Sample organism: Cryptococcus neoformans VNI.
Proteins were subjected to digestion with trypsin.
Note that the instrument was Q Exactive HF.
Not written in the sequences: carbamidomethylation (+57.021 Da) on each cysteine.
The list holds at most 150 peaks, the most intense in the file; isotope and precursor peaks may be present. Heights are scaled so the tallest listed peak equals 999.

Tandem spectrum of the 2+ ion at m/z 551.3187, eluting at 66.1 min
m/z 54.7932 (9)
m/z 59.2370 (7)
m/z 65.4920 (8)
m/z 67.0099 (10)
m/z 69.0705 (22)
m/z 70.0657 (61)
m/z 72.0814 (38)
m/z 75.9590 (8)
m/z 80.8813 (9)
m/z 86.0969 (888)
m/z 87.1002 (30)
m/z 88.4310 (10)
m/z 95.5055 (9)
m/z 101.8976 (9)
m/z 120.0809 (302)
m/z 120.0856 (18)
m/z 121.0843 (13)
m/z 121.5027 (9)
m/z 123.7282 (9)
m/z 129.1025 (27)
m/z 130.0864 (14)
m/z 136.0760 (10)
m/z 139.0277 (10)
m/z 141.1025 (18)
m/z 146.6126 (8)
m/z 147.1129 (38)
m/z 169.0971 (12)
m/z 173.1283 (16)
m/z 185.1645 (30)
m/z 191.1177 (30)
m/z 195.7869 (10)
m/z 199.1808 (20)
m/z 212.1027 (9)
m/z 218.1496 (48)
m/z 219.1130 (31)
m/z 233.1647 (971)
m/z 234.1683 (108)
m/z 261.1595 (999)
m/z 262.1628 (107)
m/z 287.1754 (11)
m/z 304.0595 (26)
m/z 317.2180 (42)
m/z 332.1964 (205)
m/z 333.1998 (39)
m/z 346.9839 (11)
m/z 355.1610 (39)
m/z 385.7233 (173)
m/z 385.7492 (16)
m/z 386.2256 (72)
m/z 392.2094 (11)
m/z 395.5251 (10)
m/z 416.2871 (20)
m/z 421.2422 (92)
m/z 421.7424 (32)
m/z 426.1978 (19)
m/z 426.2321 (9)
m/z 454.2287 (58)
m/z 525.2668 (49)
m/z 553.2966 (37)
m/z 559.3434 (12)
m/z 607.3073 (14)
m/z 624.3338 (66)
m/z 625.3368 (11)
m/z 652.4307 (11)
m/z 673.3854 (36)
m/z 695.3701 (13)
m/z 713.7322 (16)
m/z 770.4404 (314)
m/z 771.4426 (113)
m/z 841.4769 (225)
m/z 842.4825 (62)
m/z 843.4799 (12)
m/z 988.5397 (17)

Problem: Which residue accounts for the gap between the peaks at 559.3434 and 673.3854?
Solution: The residue matching the gap of 114.0420 is asparagine (N), residue mass 114.0429.

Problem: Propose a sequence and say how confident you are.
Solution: IFAPNE[Methyl]VVAK
Estimated confidence: very likely, 90%

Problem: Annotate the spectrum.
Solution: 70.0657 [P immonium], 72.0814 [V immonium], 86.0969 [L/I immonium], 87.1002 [L/I immonium isotope], 120.0809 [F immonium], 121.0843 [F immonium isotope], 129.1025 [y1-H2O], 130.0864 [y1-NH3], 141.1025 [internal-AP-CO], 147.1129 [y1], 169.0971 [internal-AP], 191.1177 [internal-FA-CO], 212.1027 [internal-PN], 218.1496 [y2], 219.1130 [internal-FA], 233.1647 [a2], 234.1683 [a2 isotope], 261.1595 [b2], 262.1628 [b2 isotope], 317.2180 [y3], 332.1964 [b3], 333.1998 [b3 isotope], 355.1610 [internal-PNE[Methyl]], 385.7233 [y7^2+], 386.2256 [y7^2+ isotope], 416.2871 [y4], 421.2422 [y8^2+], 421.7424 [y8^2+ isotope], 426.1978 [internal-APNE[Methyl]], 454.2287 [internal-PNE[Methyl]V], 553.2966 [internal-PNE[Methyl]VV], 559.3434 [y5], 624.3338 [internal-PNE[Methyl]VVA], 625.3368 [internal-PNE[Methyl]VVA isotope], 673.3854 [y6], 770.4404 [y7], 771.4426 [y7 isotope], 841.4769 [y8], 842.4825 [y8 isotope], 843.4799 [y8 2nd isotope], 988.5397 [y9]

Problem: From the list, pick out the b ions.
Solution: b2 and b3.

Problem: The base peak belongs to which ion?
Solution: Peak at m/z 261.1595, assigned b2: the first 2 residues (IF), charge 1+.